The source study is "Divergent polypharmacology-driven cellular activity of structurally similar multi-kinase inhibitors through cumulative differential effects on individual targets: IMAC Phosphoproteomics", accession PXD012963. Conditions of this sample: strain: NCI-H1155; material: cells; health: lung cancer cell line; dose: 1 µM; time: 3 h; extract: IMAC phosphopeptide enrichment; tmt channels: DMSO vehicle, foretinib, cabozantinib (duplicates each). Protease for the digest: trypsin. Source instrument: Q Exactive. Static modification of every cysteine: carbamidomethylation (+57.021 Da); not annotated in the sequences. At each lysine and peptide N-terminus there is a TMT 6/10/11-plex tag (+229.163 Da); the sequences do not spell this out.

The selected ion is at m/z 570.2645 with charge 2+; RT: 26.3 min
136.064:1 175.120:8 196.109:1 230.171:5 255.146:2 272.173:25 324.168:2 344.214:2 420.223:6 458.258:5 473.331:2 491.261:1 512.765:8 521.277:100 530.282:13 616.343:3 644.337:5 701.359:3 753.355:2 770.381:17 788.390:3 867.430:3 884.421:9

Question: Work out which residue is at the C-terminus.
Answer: Residue: arginine (R).

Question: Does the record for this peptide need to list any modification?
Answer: Yes. What should be reported: phosphorylation on S5.

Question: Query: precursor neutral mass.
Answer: It is 1138.514 Da, since (m/z − 1.00728) × 2 gives that value.

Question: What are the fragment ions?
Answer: precursor-98(2+) at 521.277 | y2 at 272.173 | b5-98 at 770.381 | y1 at 175.120 | whole tag at 230.171 | b3 at 644.337 | b2 at 458.258 | b4 at 701.359 | a3 at 616.343 | b6-98 at 867.430 | b1 at 344.214 | y2-17 at 255.146

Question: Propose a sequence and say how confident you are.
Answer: {"NNWGS[Phospho]PR": "99%"}

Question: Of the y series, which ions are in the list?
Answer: y1 and y2.